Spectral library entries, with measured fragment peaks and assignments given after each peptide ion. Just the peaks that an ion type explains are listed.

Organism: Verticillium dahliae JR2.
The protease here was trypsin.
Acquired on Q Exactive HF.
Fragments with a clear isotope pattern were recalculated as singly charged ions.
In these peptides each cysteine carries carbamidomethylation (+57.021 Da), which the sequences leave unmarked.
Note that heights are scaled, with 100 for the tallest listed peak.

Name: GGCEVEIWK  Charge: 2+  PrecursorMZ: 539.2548
[84.081,27] immonium K-NH3,
[86.097,100] immonium L/I,
[87.056,15] a_2,
[102.055,5] immonium E,
[115.051,22] b_2,
[129.102,28] y_1-H2O,
[130.086,25] y_1-NH3,
[133.043,88] immonium C(cam),
[147.113,45] y_1,
[159.092,27] immonium W,
[190.065,4] internal-GC-CO,
[201.123,4] internal-EV-CO,
[211.107,3] internal-EV-H2O,
[215.139,25] internal-EI-CO,
[218.060,11] internal-GC,
[229.119,16] internal-EV,
[243.134,27] internal-EI,
[247.087,16] a_3,
[262.086,12] internal-CE-CO,
[275.080,29] b_3,
[290.080,25] internal-CE,
[315.182,4] y_2-H2O,
[316.165,12] y_2-NH3,
[333.192,98] y_2,
[342.204,11] internal-VEI,
[358.161,15] internal-EVE,
[389.150,6] internal-CEV,
[404.122,11] b_4,
[446.276,24] y_3,
[518.192,5] internal-CEVE,
[557.305,15] y_4-H2O,
[575.320,41] y_4,
[674.389,49] y_5,
[785.418,7] y_6-H2O,
[803.430,44] y_6,
[963.458,4] y_7
Confidence in the match: firm, 99%

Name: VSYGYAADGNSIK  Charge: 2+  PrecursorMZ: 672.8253
[129.102,2] y_1-H2O,
[130.087,1] y_1-NH3,
[136.076,100] immonium Y,
[143.081,1] internal-AA,
[147.113,5] y_1,
[159.113,13] a_2,
[169.096,2] b_2-H2O,
[187.108,11] b_2,
[193.097,6] internal-YG-CO,
[221.093,9] internal-YG,
[223.108,19] internal-SY-CO,
[235.108,2] internal-YA,
[241.093,1] internal-GNS-H2O,
[251.103,6] internal-SY,
[259.105,1] internal-GNS,
[260.196,5] y_2,
[287.101,1] internal-DGN,
[292.129,5] internal-GYA,
[308.125,11] internal-SYG,
[332.159,4] b_3-H2O,
[347.228,7] y_3,
[363.167,2] internal-GYAA,
[384.154,7] internal-YGY,
[407.191,5] b_4,
[455.193,1] internal-YGYA,
[461.270,1] y_4,
[471.190,1] internal-SYGY,
[518.294,24] y_5,
[633.319,16] y_6,
[704.358,30] y_7,
[775.394,51] y_8,
[920.445,1] y_9-H2O,
[938.459,20] y_9,
[977.470,1] y_10-H2O,
[978.447,1] y_10-NH3,
[995.479,52] y_10,
[1158.537,15] y_11
Confidence in the match: firm, 99%

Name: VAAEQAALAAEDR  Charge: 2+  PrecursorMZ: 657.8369
[101.071,12] immonium Q,
[102.056,4] immonium E,
[115.086,4] internal-AA-CO,
[143.082,10] internal-AA,
[143.118,22] a_2,
[171.113,55] b_2,
[173.092,13] internal-AE-CO,
[175.119,38] y_1,
[200.104,5] internal-QA,
[201.087,22] internal-AE,
[240.099,11] internal-EQ-H2O,
[242.151,28] b_3,
[258.108,11] internal-EQ,
[290.145,22] y_2,
[311.135,9] internal-AEQ-H2O,
[329.148,17] internal-AEQ,
[343.199,5] a_4,
[371.189,13] b_4,
[400.183,14] internal-AAEQ,
[419.188,5] y_3,
[463.737,10] y_9-H2O++,
[490.229,29] y_4,
[561.262,61] y_5,
[674.341,100] y_6,
[745.386,77] y_7,
[816.423,93] y_8,
[927.451,13] y_9-NH3,
[944.481,65] y_9,
[1055.521,4] y_10-H2O,
[1073.518,34] y_10,
[1144.560,31] y_11,
[1215.604,4] y_12
Confidence in the match: firm, 99%